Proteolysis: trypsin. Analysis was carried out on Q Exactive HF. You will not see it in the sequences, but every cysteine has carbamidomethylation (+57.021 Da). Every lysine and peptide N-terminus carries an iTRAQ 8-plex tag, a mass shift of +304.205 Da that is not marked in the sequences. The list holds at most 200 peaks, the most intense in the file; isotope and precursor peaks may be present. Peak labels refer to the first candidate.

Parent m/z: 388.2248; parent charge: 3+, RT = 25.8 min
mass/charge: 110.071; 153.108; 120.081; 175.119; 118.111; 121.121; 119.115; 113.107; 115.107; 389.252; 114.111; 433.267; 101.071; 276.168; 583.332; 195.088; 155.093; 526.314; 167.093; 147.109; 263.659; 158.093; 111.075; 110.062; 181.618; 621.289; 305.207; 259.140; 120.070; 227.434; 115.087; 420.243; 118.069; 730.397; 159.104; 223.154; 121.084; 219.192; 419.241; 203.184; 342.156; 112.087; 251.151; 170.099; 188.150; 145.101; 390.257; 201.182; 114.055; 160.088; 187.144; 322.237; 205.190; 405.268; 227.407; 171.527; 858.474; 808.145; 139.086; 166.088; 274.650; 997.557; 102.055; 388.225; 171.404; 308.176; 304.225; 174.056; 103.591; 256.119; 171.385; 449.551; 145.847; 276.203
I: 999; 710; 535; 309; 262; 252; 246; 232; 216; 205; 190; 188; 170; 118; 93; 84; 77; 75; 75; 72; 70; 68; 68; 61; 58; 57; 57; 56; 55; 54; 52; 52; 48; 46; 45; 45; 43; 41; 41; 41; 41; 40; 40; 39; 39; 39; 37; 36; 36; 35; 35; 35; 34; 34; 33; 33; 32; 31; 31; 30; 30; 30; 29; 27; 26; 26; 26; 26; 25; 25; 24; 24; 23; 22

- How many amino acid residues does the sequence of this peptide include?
  Its length is 7 residues.

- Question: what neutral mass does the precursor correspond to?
  Using (m/z − 1.00728) × 3, the mass is 1161.653 Da.

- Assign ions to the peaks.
  101.071 imm. Q, 110.071 imm. H, 111.075 imm. H isotope, 112.087 imm. R-NH3, 113.107 reporter, 114.111 reporter, 115.107 reporter, 118.111 reporter, 119.115 reporter, 121.121 reporter, 158.093 y1-NH3, 167.093 int(GH-CO), 175.119 y1, 195.088 int(GH), 223.154 int(HL-CO), 251.151 int(HL), 259.140 y2-NH3, 263.659 y4²⁺, 276.168 y2, 342.156 int(FGH), 388.225 precursor³⁺, 433.267 b1, 526.314 y4, 583.332 y5, 730.397 y6

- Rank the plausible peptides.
  QFGHLTR
P(correct): 95%

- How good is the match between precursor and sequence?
  Since the calculated m/z is 388.2260, the error works out to -3.1 ppm.

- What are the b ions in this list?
  b1.